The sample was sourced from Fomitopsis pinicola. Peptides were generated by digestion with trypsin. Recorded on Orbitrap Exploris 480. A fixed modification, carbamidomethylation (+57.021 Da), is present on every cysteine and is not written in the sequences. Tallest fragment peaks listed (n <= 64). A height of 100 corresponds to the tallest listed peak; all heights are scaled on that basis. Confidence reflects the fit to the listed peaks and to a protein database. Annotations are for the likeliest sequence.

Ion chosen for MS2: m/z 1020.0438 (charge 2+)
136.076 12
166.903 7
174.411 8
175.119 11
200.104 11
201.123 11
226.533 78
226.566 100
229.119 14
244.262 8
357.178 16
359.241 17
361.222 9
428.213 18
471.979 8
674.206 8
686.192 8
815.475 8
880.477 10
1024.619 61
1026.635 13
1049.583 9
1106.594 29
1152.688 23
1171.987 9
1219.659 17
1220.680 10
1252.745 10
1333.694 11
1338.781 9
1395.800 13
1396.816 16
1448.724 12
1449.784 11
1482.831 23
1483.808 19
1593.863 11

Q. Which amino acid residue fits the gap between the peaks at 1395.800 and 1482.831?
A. The residue matching the gap of 87.031 is serine (S), residue mass 87.032.

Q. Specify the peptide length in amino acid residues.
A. 19 amino acid residues.

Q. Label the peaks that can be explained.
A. 175.119 = y1, 359.241 = y3, 1024.619 = y9, 1338.781 = y12, 1395.800 = y13, 1482.831 = y14, 229.119 = b2, 357.178 = b3, 428.213 = b4, 1593.863 = y15-H2O, 201.123 = a2

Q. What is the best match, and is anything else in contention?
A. DLQAESGSVQPILQVDAIR - near certain, 99%

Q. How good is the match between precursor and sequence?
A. Using the theoretical m/z of 1020.0420, one obtains an error of +1.7 ppm.

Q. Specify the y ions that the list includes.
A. y1, y3, y9, y12, y13 and y14.

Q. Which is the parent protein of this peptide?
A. Importin N-terminal domain-containing protein (FOMPIDRAFT_1025652, S8DQW8, Fomitopsis schrenkii), residues 478 to 496.